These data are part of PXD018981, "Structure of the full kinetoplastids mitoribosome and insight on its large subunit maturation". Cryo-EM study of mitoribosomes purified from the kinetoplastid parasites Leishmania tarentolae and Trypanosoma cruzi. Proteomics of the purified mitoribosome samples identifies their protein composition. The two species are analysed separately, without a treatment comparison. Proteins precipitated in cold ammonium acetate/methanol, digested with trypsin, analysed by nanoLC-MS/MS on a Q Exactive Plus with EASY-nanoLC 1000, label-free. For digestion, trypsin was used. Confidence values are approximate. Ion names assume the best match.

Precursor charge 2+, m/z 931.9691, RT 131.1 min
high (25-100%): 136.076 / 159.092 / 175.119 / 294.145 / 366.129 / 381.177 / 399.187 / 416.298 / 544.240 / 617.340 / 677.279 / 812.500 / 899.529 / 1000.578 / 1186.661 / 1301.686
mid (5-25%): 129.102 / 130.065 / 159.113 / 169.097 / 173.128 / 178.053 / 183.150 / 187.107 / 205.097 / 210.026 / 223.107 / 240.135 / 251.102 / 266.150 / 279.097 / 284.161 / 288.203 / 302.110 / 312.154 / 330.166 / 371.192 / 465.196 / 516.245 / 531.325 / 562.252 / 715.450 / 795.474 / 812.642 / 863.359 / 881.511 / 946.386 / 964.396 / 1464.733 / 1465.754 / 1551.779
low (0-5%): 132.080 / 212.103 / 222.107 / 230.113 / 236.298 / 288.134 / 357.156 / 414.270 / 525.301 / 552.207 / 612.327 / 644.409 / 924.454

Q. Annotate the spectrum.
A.
m/z 175.119: y1 +R
m/z 288.203: y2 +L
m/z 416.298: y3 +K
m/z 531.325: y4 +D
m/z 644.409: y5 +L
m/z 715.450: y6 +A
m/z 812.500: y7 +P
m/z 899.529: y8 +S
m/z 1000.578: y9 +T
m/z 1186.661: y10 +W
m/z 1301.686: y11 +D
m/z 1551.779: y13 +SY
m/z 312.154: b3 +(pyro)-QTV
m/z 399.187: b4 +S
m/z 562.252: b5 +Y
m/z 677.279: b6 +D
m/z 863.359: b7 +W
m/z 964.396: b8 +T
m/z 795.474: y7-NH3
m/z 294.145: b3-H2O
m/z 381.177: b4-H2O
m/z 544.240: b5-H2O
m/z 946.386: b8-H2O
m/z 284.161: a3
m/z 371.192: a4
m/z 159.113: internal VS-CO
m/z 169.097: internal PA
m/z 187.107: internal VS
m/z 223.107: internal SY-CO
m/z 251.102: internal SY
m/z 279.097: internal YD
m/z 288.134: internal WT
m/z 366.129: internal SYD
m/z 465.196: internal VSYD
m/z 525.301: internal PALDK
m/z 552.207: internal SYDW
m/z 136.076: imm Y
m/z 159.092: imm W

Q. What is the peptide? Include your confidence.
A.
1. (pyro)-QTVSYDWTSPALDKLR (0.99)

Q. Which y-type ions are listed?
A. y1, y2, y3, y4, y5, y6, y7, y8, y9, y10, y11 and y13.